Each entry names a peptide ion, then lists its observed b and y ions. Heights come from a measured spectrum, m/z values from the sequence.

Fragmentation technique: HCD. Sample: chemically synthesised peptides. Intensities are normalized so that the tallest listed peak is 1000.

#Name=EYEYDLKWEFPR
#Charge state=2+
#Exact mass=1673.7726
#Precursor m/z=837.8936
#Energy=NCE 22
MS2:
	272.172  294 [y(2)]
	293.113  177 [b(2)]
	419.240  588 [y(3)]
	422.156  294 [b(3)]
	548.283  294 [y(4)]
	627.319  588 [y(9)++]
	691.841  588 [y(10)++]
	700.246  353 [b(5)]
	734.362  1000 [y(5)]
	773.372  471 [y(11)++]
	813.330  412 [b(6)]
	862.457  588 [y(6)]
	941.425  177 [b(7)]
	975.541  471 [y(7)]
	1090.568  353 [y(8)]
	1127.504  177 [b(8)]
	1253.631  294 [y(9)]
	1256.547  294 [b(9)]
	1382.674  177 [y(10)]
	1403.615  177 [b(10)]
END

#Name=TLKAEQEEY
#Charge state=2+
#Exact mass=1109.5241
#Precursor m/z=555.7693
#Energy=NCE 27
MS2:
	182.081  1000 [y(1)]
	215.139  250 [b(2)]
	311.124  100 [y(2)]
	336.190  70 [b(6)++]
	343.234  40 [b(3)]
	400.711  170 [b(7)++]
	414.271  70 [b(4)]
	440.166  20 [y(3)]
	465.232  100 [b(8)++]
	543.314  150 [b(5)]
	568.225  30 [y(4)]
	671.372  250 [b(6)]
	768.305  20 [y(6)]
	800.415  510 [b(7)]
	896.400  440 [y(7)]
	929.457  570 [b(8)]
	1009.484  30 [y(8)]
END

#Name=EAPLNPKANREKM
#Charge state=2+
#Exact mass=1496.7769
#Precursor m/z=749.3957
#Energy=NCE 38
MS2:
	201.087  100 [b(2)]
	298.140  90 [b(3)]
	438.740  70 [y(7)++]
	487.266  170 [y(8)++]
	544.287  140 [y(9)++]
	563.297  40 [y(4)]
	649.356  320 [y(11)++]
	677.340  50 [y(5)]
	684.874  50 [y(12)++]
	748.377  210 [y(6)]
	876.472  70 [y(7)]
	973.525  1000 [y(8)]
	1087.568  280 [y(9)]
	1200.652  120 [y(10)]
	1297.704  80 [y(11)]
END

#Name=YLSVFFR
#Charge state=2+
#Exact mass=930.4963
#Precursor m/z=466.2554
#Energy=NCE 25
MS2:
	175.119  20 [y(1)]
	277.155  190 [b(2)]
	322.187  20 [y(2)]
	364.187  30 [b(3)]
	469.256  110 [y(3)]
	568.324  80 [y(4)]
	655.356  1000 [y(5)]
	768.440  110 [y(6)]
END

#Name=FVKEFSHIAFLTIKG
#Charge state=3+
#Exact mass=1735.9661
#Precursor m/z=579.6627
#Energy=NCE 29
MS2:
	204.134  828 [y(2)]
	247.144  406 [b(2)]
	317.218  203 [y(3)]
	418.266  156 [y(4)]
	438.224  781 [b(7)++]
	494.766  344 [b(8)++]
	504.282  94 [b(4)]
	530.285  359 [b(9)++]
	531.350  94 [y(5)]
	603.819  438 [b(10)++]
	617.353  125 [y(11)++]
	660.361  281 [b(11)++]
	678.419  250 [y(6)]
	681.874  281 [y(12)++]
	710.885  391 [b(12)++]
	738.382  78 [b(6)]
	745.922  1000 [y(13)++]
	749.456  641 [y(7)]
	795.456  156 [y(14)++]
	862.540  250 [y(8)]
	875.441  375 [b(7)]
	988.525  109 [b(8)]
	1059.562  94 [b(9)]
END